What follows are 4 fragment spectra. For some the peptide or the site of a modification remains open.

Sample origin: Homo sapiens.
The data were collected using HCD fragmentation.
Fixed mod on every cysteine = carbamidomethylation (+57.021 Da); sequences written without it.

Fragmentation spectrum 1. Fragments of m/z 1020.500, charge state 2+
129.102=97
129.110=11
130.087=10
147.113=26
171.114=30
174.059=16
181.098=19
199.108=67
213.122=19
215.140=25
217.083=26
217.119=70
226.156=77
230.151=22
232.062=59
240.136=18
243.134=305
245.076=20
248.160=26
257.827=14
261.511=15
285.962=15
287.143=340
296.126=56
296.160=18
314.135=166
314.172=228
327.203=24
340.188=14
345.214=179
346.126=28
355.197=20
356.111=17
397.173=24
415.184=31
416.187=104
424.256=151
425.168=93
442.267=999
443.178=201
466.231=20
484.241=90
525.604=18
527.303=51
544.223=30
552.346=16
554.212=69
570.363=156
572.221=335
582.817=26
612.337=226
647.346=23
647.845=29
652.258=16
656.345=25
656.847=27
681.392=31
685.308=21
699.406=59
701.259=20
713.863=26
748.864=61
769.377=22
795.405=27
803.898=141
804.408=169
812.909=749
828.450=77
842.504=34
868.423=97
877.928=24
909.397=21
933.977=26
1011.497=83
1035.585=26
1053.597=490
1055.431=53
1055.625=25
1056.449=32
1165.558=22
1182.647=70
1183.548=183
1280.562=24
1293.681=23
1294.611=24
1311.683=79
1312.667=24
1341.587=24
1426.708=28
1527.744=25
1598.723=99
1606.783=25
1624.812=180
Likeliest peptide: (ac)-MLEPTDEEPKEEKPPTK (almost certain, 99%)
Elemental formula: C88H142N20O33S
Explained peaks: 147.113 [y1]; 248.160 [y2]; 345.214 [y3]; 442.267 [y4]; 570.363 [y5]; 699.406 [y6]; 828.450 [y7]; 1053.597 [y9]; 527.303 [y9++]; 1182.647 [y10]; 1311.683 [y11]; 656.345 [y11++]; 1426.708 [y12]; 713.863 [y12++]; 1624.812 [y14]; 812.909 [y14++]; 933.977 [y16++]; 174.059 [b1]; 287.143 [b2]; 416.187 [b3]; 1341.587 [b11]; 1598.723 [b13]; 129.102 [y1-H2O]; 130.087 [y1-NH3]; 230.151 [y2-H2O]; 327.203 [y3-H2O]; 424.256 [y4-H2O]; 681.392 [y6-H2O]; 1035.585 [y9-H2O]; 582.817 [y10-H2O++]; 1293.681 [y11-H2O]; 647.346 [y11-H2O++]; 803.898 [y14-H2O++]; 868.423 [y15-H2O++]; 1011.497 [precursor-H2O++]; 171.114 [int(PT-CO)]; 181.098 [int(PT-H2O)]; 199.108 [int(PT)]; 215.140 [int(LE-CO)]; 217.083 [int(TD)]; 226.156 [int(PK)]; 243.134 [int(LE)]; 245.076 [int(DE)]; 296.126 [int(PTD-H2O)]; 296.160 [int(PPT)]; 314.135 [int(PTD)]; 340.188 [int(LEP)]; 346.126 [int(TDE)]; 355.197 [int(EPK)]; 443.178 [int(EPTD)]; 484.241 [int(EEPK)]; 572.221 [int(PTDEE)]; 612.337 [int(PKEEK)]; 647.845 [y11-H2O++ isotope]; 656.847 [y11++ isotope]

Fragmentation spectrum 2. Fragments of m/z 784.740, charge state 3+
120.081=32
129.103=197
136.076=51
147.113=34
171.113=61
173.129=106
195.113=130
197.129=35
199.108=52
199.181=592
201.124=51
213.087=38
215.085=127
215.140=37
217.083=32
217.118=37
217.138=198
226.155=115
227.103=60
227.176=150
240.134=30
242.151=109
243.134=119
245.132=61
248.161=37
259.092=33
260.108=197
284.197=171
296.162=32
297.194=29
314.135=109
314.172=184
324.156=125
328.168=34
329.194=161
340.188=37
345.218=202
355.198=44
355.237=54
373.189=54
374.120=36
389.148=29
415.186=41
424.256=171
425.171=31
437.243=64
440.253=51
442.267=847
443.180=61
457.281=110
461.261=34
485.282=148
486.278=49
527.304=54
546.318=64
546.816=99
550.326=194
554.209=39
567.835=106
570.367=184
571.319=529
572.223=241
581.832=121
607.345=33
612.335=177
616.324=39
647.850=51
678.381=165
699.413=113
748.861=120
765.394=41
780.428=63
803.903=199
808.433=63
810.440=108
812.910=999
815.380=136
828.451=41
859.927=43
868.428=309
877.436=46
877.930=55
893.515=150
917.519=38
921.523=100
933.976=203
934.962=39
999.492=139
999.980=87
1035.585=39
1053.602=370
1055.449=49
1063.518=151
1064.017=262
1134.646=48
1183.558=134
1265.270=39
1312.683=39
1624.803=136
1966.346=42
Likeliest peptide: LIGAMLEPTDEEPKEEKPPTK (almost certain, 99%)
Elemental formula: C103H170N24O36S
Explained peaks: 147.113 [y1]; 248.161 [y2]; 345.218 [y3]; 442.267 [y4]; 570.367 [y5]; 699.413 [y6]; 828.451 [y7]; 1053.602 [y9]; 527.304 [y9++]; 1624.803 [y14]; 812.910 [y14++]; 877.436 [y15++]; 933.976 [y16++]; 999.492 [y17++]; 1063.518 [y19++]; 227.176 [b2]; 284.197 [b3]; 355.237 [b4]; 486.278 [b5]; 129.103 [y1-H2O]; 424.256 [y4-H2O]; 810.440 [y7-H2O]; 1035.585 [y9-H2O]; 803.903 [y14-H2O++]; 868.428 [y15-H2O++]; 199.181 [a2]; 171.113 [int(IG)]; 195.113 [int(PP)]; 199.108 [int(PT)]; 215.140 [int(LE-CO)]; 217.083 [int(TD)]; 217.138 [int(ML-CO)]; 226.155 [int(PK)]; 227.103 [int(EP)]; 242.151 [int(IGA)]; 243.134 [int(LE)]; 245.132 [int(ML)]; 259.092 [int(EE)]; 260.108 [int(GAM)]; 296.162 [int(PPT)]; 314.135 [int(PTD)]; 340.188 [int(LEP)]; 355.198 [int(EPK)]; 373.189 [int(IGAM)]; 374.120 [int(DEE)]; 443.180 [int(EPTD)]; 572.223 [int(PTDEE)]; 612.335 [int(PKEEK)]; 877.930 [y15++ isotope]; 1064.017 [y19++ isotope]

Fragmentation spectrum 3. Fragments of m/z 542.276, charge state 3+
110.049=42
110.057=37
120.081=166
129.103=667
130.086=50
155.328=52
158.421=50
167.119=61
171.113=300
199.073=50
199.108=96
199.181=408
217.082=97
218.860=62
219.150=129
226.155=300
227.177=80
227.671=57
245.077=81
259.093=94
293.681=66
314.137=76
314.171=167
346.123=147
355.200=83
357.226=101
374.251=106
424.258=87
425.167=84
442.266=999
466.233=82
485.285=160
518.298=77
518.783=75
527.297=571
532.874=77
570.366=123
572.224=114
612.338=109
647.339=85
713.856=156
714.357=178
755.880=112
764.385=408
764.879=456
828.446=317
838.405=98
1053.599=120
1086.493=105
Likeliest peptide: PTDEEPKEEKPPTK (almost certain, 99%)
Elemental formula: C70H113N17O27
Explained peaks: 442.266 [y4]; 570.366 [y5]; 828.446 [y7]; 1053.599 [y9]; 527.297 [y9++]; 713.856 [y12++]; 764.385 [y13++]; 199.108 [b2]; 314.137 [b3]; 572.224 [b5]; 129.103 [y1-H2O]; 130.086 [y1-NH3]; 424.258 [y4-H2O]; 518.298 [y9-H2O++]; 518.783 [y9-NH3++]; 647.339 [y11-H2O++]; 755.880 [y13-NH3++]; 425.167 [b4-H2O]; 171.113 [a2]; 199.073 [int(TD-H2O)]; 217.082 [int(TD)]; 226.155 [int(PK)]; 245.077 [int(DE)]; 259.093 [int(EE)]; 346.123 [int(TDE)]; 355.200 [int(EPK)]; 612.338 [int(PKEEK)]; 714.357 [y12++ isotope]

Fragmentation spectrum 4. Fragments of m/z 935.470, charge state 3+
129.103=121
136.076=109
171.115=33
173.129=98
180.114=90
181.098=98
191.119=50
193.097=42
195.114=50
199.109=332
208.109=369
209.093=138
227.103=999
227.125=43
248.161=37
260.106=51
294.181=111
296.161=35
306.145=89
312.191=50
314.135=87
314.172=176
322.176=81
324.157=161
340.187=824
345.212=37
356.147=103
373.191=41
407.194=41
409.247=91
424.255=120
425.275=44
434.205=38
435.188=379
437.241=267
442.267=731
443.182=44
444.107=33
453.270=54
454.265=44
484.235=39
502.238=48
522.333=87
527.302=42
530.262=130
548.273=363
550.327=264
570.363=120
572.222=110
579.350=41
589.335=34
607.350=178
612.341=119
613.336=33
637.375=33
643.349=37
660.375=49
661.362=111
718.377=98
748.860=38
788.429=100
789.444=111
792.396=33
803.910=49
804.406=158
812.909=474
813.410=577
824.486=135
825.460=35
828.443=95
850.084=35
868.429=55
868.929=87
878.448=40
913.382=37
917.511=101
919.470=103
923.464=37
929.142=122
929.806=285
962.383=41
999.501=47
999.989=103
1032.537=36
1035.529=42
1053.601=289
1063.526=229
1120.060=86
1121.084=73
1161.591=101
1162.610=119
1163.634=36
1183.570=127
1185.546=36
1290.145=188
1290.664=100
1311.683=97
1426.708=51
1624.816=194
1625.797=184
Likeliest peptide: QPPELIGAMLEPTDEEPKEEKPPTK at M+1 (more likely than not, 70%); Q(deam)PPELIGAMLEPTDEEPKEEKPPTK (less likely, 15%)
A deamidated peptide is hard to tell from a heavier isotope of the unmodified one.
Explained peaks under the best match: 248.161 [y2]; 345.212 [y3]; 442.267 [y4]; 570.363 [y5]; 828.443 [y7]; 1053.601 [y9]; 527.302 [y9++]; 1311.683 [y11]; 1426.708 [y12]; 1624.816 [y14]; 812.909 [y14++]; 999.501 [y17++]; 1063.526 [y19++]; 1120.060 [y20++]; 129.103 [y1-H2O]; 424.255 [y4-H2O]; 803.910 [y14-H2O++]; 804.406 [y14-NH3++]; 868.429 [y15-H2O++]; 868.929 [y15-NH3++]; 208.109 [b2-H2O]; 209.093 [b2-NH3]; 306.145 [b3-NH3]; 434.205 [b4-H2O]; 435.188 [b4-NH3]; 548.273 [b5-NH3]; 660.375 [b6-H2O]; 661.362 [b6-NH3]; 718.377 [b7-NH3]; 788.429 [b8-H2O]; 919.470 [b9-H2O]; 1161.591 [b11-H2O]; 929.142 [precursor-H2O+++]; 260.106 [int(GAM)]; 296.161 [int(PPT)]; 314.135 [int(PTD)]; 322.176 [int(PEL-H2O)]; 324.157 [int(PPE)]; 340.187 [int(PEL)]; 356.147 [int(EEP)]; 373.191 [int(IGAM)]; 437.241 [int(PPEL)]; 443.182 [int(EPTD)]; 453.270 [int(PELI)]; 550.327 [int(PPELI)]; 572.222 [int(PTDEE)]; 607.350 [int(PPELIG)]; 612.341 [int(PKEEK)]; 813.410 [y14++ isotope]